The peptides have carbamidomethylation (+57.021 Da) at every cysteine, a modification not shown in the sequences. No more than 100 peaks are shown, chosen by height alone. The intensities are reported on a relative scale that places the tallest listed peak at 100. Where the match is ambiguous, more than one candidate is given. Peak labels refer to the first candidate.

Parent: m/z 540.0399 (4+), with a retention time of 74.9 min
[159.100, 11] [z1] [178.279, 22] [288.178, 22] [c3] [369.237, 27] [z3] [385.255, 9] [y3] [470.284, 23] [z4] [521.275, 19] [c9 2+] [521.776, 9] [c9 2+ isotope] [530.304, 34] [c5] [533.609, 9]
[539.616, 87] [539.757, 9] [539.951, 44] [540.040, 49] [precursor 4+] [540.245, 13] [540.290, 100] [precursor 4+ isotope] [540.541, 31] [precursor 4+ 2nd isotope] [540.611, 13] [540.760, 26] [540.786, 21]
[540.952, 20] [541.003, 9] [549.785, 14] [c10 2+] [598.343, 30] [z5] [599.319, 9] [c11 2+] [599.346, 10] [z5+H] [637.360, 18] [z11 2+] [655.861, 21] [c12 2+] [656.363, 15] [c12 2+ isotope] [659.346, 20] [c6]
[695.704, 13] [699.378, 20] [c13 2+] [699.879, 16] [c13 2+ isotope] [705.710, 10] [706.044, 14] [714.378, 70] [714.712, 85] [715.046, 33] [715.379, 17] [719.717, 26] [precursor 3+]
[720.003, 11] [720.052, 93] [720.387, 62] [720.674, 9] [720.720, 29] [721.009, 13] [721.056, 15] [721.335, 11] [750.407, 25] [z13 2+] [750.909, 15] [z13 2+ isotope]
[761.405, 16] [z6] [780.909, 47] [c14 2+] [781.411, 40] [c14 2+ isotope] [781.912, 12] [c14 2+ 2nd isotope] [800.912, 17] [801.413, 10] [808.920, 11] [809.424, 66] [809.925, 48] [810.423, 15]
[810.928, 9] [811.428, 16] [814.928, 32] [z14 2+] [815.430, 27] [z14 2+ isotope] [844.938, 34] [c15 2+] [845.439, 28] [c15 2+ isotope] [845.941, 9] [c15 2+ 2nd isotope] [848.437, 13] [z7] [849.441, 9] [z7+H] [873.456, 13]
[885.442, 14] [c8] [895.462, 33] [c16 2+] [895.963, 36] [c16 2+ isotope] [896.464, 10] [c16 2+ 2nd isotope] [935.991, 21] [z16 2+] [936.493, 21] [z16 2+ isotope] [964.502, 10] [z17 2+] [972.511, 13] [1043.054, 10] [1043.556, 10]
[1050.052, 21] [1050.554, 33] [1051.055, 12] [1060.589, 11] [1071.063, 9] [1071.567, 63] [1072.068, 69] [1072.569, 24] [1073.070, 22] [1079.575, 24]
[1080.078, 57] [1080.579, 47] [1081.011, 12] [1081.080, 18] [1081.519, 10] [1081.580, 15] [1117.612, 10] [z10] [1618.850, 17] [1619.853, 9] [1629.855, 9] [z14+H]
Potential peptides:
* GRGLEEEPRGVISYQTLPR: confident
Share of listed intensity explained: 41%
Bond coverage: 14 of 18
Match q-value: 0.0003
Organism: Mus musculus

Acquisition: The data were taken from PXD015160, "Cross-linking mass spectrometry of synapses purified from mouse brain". Source organism: Mus musculus. Synaptosomes cross-linked with 1 mM DSSO, urea denaturation, DTT/iodoacetamide, Lys-C and trypsin digestion, C18 desalting, SCX fractionation; C18 reversed-phase LC, Orbitrap Fusion CID-MS2-MS3-ETD-MS2. Experimental condition: material: hippocampal synaptosomes; treatment: DSSO cross-linking. Proteins were cut into peptides with trypsin. MS2 spectra: ETD, acquired on LTQ Orbitrap.